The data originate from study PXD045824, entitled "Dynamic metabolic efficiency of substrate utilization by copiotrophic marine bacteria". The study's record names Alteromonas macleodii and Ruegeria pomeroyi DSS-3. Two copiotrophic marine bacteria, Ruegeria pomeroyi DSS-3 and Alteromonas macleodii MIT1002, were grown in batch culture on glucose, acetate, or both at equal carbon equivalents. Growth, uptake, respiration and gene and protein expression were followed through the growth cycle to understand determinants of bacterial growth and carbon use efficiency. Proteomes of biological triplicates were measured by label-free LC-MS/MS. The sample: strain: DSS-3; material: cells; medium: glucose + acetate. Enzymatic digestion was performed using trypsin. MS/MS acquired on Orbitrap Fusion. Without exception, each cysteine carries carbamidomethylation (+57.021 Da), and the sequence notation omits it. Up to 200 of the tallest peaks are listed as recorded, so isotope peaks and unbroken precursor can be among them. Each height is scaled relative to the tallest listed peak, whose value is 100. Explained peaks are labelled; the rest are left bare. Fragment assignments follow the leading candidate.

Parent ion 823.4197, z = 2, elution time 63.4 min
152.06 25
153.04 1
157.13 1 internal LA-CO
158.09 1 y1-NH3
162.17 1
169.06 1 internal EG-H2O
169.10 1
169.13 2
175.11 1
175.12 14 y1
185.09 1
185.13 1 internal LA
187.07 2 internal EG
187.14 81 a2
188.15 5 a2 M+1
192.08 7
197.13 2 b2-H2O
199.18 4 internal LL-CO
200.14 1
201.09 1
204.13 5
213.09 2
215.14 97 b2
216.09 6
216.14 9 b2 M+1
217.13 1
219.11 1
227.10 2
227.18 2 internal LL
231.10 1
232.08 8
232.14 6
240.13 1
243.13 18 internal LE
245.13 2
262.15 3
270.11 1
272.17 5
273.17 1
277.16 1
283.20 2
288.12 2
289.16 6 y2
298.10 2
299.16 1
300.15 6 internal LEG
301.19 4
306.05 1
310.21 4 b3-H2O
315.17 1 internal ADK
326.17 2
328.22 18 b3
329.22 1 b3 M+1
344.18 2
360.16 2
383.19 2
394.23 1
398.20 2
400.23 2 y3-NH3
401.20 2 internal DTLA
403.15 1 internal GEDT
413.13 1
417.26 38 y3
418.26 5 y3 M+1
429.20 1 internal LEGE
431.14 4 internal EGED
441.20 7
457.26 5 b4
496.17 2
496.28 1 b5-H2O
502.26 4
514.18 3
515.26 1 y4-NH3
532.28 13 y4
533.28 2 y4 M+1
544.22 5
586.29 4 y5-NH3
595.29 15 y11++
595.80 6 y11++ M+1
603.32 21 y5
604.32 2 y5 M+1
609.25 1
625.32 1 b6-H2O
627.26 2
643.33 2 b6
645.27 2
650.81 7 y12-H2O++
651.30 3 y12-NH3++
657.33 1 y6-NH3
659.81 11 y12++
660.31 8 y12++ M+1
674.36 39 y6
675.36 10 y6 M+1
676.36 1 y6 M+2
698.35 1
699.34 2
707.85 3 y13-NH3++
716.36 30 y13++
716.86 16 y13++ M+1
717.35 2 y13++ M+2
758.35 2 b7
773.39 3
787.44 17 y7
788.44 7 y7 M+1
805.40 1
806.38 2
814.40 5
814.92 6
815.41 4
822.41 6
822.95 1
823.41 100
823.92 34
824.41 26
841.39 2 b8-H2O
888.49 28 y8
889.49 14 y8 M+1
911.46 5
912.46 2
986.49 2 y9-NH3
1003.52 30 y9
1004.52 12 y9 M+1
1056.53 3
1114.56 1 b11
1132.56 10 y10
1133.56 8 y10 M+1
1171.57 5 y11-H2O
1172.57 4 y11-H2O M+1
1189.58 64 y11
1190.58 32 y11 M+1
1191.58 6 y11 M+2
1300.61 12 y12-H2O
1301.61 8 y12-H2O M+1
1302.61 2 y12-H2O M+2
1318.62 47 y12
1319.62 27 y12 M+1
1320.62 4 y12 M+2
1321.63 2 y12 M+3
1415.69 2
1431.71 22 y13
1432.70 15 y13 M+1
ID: TLLEGEDTLAADKNR
Confidence: 0.99
Runners-up: -
Modifications: none
Elemental formula: C68H116N20O27
Precursor mass error: -4.3 ppm
Share of listed intensity explained: 73%
Bonds covered: 13 of 14
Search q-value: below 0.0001